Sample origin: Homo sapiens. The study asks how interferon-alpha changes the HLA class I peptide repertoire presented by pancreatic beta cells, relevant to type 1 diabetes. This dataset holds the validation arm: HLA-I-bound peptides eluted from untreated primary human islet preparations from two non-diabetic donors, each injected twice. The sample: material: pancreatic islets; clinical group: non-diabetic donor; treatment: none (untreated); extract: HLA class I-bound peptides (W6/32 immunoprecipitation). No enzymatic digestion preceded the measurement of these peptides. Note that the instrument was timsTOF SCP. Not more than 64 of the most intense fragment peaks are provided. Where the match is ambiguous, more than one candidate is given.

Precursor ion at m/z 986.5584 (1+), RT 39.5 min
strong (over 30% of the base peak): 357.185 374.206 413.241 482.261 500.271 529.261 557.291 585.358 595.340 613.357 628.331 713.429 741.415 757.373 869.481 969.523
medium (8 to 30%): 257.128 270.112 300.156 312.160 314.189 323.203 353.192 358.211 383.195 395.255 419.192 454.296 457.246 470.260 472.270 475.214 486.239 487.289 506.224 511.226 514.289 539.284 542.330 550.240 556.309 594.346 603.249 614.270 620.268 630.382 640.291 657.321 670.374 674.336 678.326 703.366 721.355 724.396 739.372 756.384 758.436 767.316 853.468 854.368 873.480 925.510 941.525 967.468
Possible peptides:
  IVAESLQQV [99%]
Modifications: none | Molecular formula: C43H75N11O15 | Calculated monoisotopic mass: 985.5444 Da | Precursor mass error: +6.8 ppm | Backbone bonds with an ion: 7 of 8 | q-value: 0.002
Peak labels: [(257.128, "int QQ"), (300.156, "int VAE"), (374.206, "y3"), (413.241, "b4"), (457.246, "int SLQQ"), (470.260, "y4-NH3"), (482.261, "b5-H2O"), (487.289, "y4"), (500.271, "b5"), (556.309, "y5-H2O"), (557.291, "y5-NH3"), (585.358, "a6"), (595.340, "b6-H2O"), (613.357, "b6"), (703.366, "y6"), (713.429, "a7"), (724.396, "b7-NH3"), (741.415, "b7"), (756.384, "y7-H2O"), (757.373, "y7-NH3"), (869.481, "b8"), (873.480, "y8"), (969.523, "prec-NH3")]